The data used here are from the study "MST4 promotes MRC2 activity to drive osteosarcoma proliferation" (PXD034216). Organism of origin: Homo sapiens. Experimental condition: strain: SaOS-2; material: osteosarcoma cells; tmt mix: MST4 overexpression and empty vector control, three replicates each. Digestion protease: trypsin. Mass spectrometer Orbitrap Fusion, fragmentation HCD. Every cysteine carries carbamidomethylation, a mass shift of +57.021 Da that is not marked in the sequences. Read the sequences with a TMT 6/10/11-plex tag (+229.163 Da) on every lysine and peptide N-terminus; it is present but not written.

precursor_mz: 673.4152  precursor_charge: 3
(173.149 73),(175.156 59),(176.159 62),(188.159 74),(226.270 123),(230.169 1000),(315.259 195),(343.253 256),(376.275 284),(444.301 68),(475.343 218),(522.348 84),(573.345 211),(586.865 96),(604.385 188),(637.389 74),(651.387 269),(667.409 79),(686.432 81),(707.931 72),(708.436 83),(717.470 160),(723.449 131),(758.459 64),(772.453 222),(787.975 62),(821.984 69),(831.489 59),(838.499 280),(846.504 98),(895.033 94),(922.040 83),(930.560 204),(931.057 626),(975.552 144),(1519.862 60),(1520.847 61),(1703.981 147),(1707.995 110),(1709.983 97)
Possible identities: {"ITELKEEIEVK": "99%"}
Molecular formula: C83[13C]12H163N16[15N]3O27
Calculated mass: 2017.2279 Da
Mass error: -2.1 ppm
Bond coverage: 10 of 10
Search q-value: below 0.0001
Protein: Prefoldin subunit 4 (PFDN4, Q9NQP4)
Taxon: Homo sapiens
Observed mass: 2017.224 Da
Fragment annotation: 230.169 intact tag, 376.275 y1, 838.499 y10 2+, 651.387 b7 2+, 343.253 b1, 772.453 b9 2+, 475.343 y2, 573.345 b3, 315.259 a1, 604.385 y3, 717.470 y4, 975.552 y6, 723.449 y8 2+, 846.504 y5, 586.865 b6 2+, 522.348 b5 2+, 708.436 b8 2+ iso1, 686.432 b4, 667.409 parent-H2O 3+, 707.931 b8 2+, 821.984 b10 2+, 444.301 b2, 787.975 y9 2+